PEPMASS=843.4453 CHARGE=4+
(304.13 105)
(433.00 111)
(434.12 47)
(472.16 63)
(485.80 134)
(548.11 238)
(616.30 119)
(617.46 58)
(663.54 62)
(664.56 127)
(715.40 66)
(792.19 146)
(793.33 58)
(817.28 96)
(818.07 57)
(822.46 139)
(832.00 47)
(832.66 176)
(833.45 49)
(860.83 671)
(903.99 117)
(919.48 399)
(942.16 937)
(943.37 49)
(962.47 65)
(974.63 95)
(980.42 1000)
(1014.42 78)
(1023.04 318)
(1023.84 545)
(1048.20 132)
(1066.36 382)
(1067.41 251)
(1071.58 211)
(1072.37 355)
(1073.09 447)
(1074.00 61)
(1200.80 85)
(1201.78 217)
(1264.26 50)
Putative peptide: (tmt)-AVSEVVRPASTPPIMASAIK(tmt)DEDDEER
ID confidence: 0.99
Mods: a TMT 6/10/11-plex tag on the N-terminus and a TMT 6/10/11-plex tag on K20
Calculated monoisotopic mass: 3369.7492 Da
Precursor mass error: +0.9 ppm
Bond coverage: 14 of 26
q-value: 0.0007
Assignments: y2 304.13, y3 433.00, b7^2+ 485.80, y4 548.11, b4 616.30, b4 iso1 617.46, b5 715.40, y6 792.19, y6 iso1 793.33, b14^2+ 817.28, b20^3+ 822.46, y23^3+ 919.48, b23^3+ 942.16, y15^2+ 974.63, b24^3+ 980.42, y16^2+ 1023.04, b26^3+ 1066.36, y17^2+ 1073.09, y20^2+ 1200.80, y8 1264.26

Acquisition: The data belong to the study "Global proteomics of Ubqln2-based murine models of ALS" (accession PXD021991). Species listed for the study: Homo sapiens and Mus musculus. Sample details: material: hippocampus; tmt channels: Ubqln2 knockout and wild type littermates mixed; method: TMT10-plex SPS-MS3, Orbitrap Fusion; fraction: 4. The peptides come from proteins digested with trypsin. Fragmentation by CID. The fragment scans are low resolution (about ±0.5 m/z).